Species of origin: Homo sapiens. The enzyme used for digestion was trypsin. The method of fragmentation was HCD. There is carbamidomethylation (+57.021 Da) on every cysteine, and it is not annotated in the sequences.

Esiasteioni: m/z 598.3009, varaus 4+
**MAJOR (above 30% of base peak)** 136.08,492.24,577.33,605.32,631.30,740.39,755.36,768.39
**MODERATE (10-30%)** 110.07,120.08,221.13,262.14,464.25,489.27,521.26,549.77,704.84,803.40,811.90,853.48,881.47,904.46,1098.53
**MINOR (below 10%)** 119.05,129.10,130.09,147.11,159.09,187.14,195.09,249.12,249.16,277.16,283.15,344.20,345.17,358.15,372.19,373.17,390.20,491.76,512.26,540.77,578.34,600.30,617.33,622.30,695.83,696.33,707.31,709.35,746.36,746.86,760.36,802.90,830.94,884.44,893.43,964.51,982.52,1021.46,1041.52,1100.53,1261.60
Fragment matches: 110.07 (Imm-H) | 120.08 (Imm-F) | 129.10 (y1-H2O) | 130.09 (y1-NH3) | 136.08 (Imm-Y) | 147.11 (y1) | 159.09 (Imm-W) | 195.09 (internal GH) | 221.13 (internal TF-CO) | 249.12 (internal TF) | 249.16 (internal LY-CO) | 262.14 (y2) | 277.16 (internal LY) | 345.17 (b3) | 358.15 (internal YGH) | 372.19 (y3-H2O) | 373.17 (y3-NH3) | 390.20 (y3) | 464.25 (a4) | 489.27 (y4) | 491.76 (b8++) | 492.24 (b4) | 512.26 (y8-H2O++) | 521.26 (y8++) | 540.77 (y9-H2O++) | 549.77 (y9++) | 577.33 (a5) | 600.30 (y5-NH3) | 605.32 (b5) | 617.33 (y5) | 622.30 (y10-H2O++) | 631.30 (y10++) | 695.83 (y11-H2O++) | 696.33 (y11-NH3++) | 704.84 (y11++) | 740.39 (a6) | 746.36 (y12-H2O++) | 746.86 (y12-NH3++) | 755.36 (y12++) | 768.39 (b6) | 802.90 (y13-H2O++) | 803.40 (y6) | 811.90 (y13++) | 853.48 (a7) | 881.47 (b7) | 884.44 (y14-H2O++) | 893.43 (y14++) | 904.46 (y7) | 964.51 (b8-H2O) | 982.52 (b8) | 1041.52 (y8) | 1098.53 (y9) | 1261.60 (y10)
Proposed peptide: RMGFLYLTFYGHTWQVQDK
Estimated probability: 99%
Other contenders: n/a
Modifications: none
Formula: C113H160N28O28S
Calculated mass: 2389.1678 Da
Mass error: +2.8 ppm
Explained intensity: 95%
Cleavages seen: 16 of 18
Source protein: Gamma-butyrobetaine dioxygenase (BBOX1, O75936)
Precursor neutral mass: 2389.174 Da
Order taken from the database: R1-G3